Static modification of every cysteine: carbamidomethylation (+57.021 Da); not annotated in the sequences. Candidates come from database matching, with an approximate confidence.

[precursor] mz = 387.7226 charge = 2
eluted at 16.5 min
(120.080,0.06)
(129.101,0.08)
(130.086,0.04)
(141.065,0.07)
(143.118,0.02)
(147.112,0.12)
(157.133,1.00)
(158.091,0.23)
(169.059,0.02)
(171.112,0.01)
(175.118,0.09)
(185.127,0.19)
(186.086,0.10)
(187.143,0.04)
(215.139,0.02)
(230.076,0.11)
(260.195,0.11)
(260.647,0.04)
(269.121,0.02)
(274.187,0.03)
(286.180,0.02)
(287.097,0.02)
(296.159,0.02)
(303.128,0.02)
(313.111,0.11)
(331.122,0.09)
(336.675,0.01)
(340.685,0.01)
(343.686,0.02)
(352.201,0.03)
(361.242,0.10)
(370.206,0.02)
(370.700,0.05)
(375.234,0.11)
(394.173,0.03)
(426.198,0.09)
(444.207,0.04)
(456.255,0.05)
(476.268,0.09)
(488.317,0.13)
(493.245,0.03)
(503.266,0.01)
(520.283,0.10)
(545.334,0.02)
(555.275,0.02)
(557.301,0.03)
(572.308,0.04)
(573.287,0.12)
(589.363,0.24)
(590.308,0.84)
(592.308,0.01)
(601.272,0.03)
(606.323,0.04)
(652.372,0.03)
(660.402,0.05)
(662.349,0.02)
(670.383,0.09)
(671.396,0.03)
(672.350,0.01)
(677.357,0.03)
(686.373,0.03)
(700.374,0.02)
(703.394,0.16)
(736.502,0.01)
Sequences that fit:
  ALNDTIK, very high
Mods: none
Calculated mass: 773.4283 Da
From protein: PRotein arginine MethylTransferase (prmt-9, O02325)
Taxon: Caenorhabditis elegans
Precursor neutral mass: 773.431 Da
Explained peaks: y1-H2O at 129.101, y1-NH3 at 130.086, y1 at 147.112, a2 at 157.133, b2 at 185.127, int TI-CO at 187.143, int TI at 215.139, int ND at 230.076, y2 at 260.195, int NDT-H2O at 313.111, int NDT at 331.122, y6-NH3(2+) at 343.686, y6(2+) at 352.201, y3 at 361.242, int LNDT at 444.207, y4 at 476.268, y5-NH3 at 573.287, y5 at 590.308, y6-NH3 at 686.373, y6 at 703.394

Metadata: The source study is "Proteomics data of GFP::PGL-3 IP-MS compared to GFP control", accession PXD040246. Species of origin: Caenorhabditis elegans. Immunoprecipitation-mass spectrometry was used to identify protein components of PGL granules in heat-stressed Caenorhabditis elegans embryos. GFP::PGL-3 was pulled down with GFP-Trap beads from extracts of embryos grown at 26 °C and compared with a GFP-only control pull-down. Recorded for this sample: material: embryos; treatment: heat stress (26 °C); extract: GFP-Trap immunoprecipitation. The proteins underwent trypsin digestion. Mass spectrometer Orbitrap Exploris 480, fragmentation HCD.